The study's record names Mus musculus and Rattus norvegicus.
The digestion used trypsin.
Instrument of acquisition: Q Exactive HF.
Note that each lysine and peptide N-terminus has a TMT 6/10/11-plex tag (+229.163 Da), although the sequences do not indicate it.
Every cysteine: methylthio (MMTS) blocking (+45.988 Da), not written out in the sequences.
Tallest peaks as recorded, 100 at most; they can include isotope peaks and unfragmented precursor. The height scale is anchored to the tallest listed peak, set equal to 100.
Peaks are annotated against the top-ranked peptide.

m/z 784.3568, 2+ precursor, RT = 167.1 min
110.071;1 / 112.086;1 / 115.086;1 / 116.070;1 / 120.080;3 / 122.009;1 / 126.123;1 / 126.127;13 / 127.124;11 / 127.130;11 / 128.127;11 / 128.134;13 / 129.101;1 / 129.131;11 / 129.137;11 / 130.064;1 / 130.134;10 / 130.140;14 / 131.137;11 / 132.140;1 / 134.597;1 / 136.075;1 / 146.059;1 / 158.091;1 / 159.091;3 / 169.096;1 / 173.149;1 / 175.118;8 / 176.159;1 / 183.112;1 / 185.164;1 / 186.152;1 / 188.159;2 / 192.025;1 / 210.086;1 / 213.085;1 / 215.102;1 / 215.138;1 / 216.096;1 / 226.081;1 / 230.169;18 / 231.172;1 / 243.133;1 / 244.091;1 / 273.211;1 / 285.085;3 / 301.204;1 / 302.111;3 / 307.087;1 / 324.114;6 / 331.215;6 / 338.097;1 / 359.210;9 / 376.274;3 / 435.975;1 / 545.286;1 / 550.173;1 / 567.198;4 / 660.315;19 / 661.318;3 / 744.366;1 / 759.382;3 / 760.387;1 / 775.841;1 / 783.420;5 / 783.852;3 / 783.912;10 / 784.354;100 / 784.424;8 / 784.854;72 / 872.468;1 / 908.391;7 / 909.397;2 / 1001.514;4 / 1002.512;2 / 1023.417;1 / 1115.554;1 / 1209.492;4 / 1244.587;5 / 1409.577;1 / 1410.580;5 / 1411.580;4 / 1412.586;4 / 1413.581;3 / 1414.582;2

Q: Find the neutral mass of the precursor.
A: 1566.699 Da, where the mass equals 2 times (m/z − 1.00728).

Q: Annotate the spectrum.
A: 175.118 y1 | 324.114 y2 | 567.198 y4 | 908.391 y7 | 1023.417 y8 | 1209.492 y9 | 359.210 b1 | 545.286 b2 | 660.315 b3 | 759.382 b4 | 872.468 b5 | 1001.514 b6 | 1115.554 b7 | 1244.587 b8 | 158.091 y1-NH3 | 307.087 y2-NH3 | 550.173 y4-NH3 | 331.215 a1 | 775.841 parent-NH3++ | 784.354 parent++ | 215.102 internal-DV | 215.138 internal-LE-CO | 216.096 internal-EN-CO | 226.081 internal-EN-H2O | 243.133 internal-LE | 244.091 internal-EN | 302.111 internal-WD | 112.086 immonium R-NH3 | 159.091 immonium W | 230.169 whole tag | 126.123 tag reporter | 126.127 tag reporter | 127.124 tag reporter | 127.130 tag reporter | 128.127 tag reporter | 128.134 tag reporter | 129.131 tag reporter | 129.137 tag reporter | 130.134 tag reporter | 130.140 tag reporter | 131.137 tag reporter | 132.140 tag reporter M+1 | 231.172 whole tag M+1 | 661.318 b3 M+1 | 760.387 b4 M+1 | 784.854 parent++ M+1 | 909.397 y7 M+1 | 1002.512 b6 M+1

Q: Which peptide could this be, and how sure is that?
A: EWDVLENECR
Match confidence: very strong